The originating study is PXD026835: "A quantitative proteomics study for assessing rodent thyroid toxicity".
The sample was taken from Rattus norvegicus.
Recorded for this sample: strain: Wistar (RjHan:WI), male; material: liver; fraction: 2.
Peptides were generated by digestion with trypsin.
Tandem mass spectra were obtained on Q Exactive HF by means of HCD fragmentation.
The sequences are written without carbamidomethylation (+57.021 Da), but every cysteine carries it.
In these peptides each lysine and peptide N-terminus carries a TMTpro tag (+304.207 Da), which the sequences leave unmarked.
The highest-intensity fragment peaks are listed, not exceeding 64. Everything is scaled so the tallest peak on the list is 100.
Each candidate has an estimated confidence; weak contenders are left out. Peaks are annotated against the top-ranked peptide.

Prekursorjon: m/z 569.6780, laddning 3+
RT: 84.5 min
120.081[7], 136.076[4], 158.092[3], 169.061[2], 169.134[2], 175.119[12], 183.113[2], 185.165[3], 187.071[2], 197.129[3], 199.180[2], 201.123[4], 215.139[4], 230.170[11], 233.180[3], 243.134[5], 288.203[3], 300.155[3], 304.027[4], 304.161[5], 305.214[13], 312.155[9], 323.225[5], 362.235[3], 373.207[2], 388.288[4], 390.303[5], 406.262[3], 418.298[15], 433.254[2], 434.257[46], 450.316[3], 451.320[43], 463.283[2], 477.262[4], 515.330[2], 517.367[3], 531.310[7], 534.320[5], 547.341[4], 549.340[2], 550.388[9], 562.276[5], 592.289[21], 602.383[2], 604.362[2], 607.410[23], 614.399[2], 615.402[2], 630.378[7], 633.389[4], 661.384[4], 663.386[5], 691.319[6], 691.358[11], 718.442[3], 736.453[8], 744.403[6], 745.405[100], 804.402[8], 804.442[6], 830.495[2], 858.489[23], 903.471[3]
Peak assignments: 451.320 -> y(1) +K | 550.388 -> y(2) +V | 607.410 -> y(3) +G | 736.453 -> y(4) +E | 434.257 -> b(1) +E | 531.310 -> b(2) +P | 630.378 -> b(3) +V | 745.405 -> b(4) +D | 858.489 -> b(5) +I | 718.442 -> y(4)-H2O | 406.262 -> a(1) | 602.383 -> a(3) | 830.495 -> a(5) | 169.061 -> int EG-H2O | 169.134 -> int PV-CO | 187.071 -> int EG | 197.129 -> int PV | 215.139 -> int IE-CO | 243.134 -> int IE | 300.155 -> int IEG | 312.155 -> int PVD | 305.214 -> whole tag
Proposed peptide: EPVDIIEGVK [secure, 99%]
PTMs: only the fixed ones
Formula: C65[13C]14H133N13[15N]4O23
Error: +0.6 ppm
Matched intensity: 60%
Bond coverage: 9 of 9
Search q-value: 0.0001
Neutral mass: 1706.012 Da